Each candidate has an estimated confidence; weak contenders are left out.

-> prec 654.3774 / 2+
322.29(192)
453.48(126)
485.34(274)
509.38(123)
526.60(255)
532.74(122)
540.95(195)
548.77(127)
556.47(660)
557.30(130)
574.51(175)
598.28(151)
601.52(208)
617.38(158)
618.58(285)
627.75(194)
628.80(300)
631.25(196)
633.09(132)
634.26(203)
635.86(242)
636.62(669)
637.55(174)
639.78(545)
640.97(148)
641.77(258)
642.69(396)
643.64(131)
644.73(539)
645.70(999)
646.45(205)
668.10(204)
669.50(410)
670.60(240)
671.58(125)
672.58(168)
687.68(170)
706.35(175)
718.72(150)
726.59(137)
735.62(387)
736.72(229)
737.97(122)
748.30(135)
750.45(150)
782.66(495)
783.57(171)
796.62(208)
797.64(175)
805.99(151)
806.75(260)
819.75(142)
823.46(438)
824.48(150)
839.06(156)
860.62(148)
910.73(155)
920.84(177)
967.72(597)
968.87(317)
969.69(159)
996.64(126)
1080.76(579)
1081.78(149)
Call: LNLGQLLAYFR
Estimated probability: 0.99
Mods: none
Chemical formula: C62H98N16O15
Theoretical neutral mass: 1306.7398 Da
Cleavages seen: 8 of 10
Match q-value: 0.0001
Order not shown by the fragments: L1-N2, F10-R11
Assigned peaks: {"322.29": "y2", "485.34": "y3", "526.60": "b5", "540.95": "y9 2+", "556.47": "y4", "557.30": "y4 M+1", "645.70": "precursor-H2O 2+", "669.50": "y5", "735.62": "b7-NH3", "736.72": "b7-NH3 M+1", "782.66": "y6", "783.57": "y6 M+1", "910.73": "y7", "967.72": "y8", "968.87": "y8 M+1", "1080.76": "y9", "1081.78": "y9 M+1"}

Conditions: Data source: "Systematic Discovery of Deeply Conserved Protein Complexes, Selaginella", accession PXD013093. This one is from Selaginella moellendorffii. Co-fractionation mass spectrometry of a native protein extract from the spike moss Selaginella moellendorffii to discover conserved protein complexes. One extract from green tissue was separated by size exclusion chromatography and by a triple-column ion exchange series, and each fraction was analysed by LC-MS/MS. Experimental condition: run type: fraction series; material: green tissue; extract: native protein extract, size exclusion chromatography; fraction: SEC fraction 20. The protein sample was treated with trypsin for digestion. Which instrument? Orbitrap Fusion Lumos. Fragment tolerance: 0.5 m/z.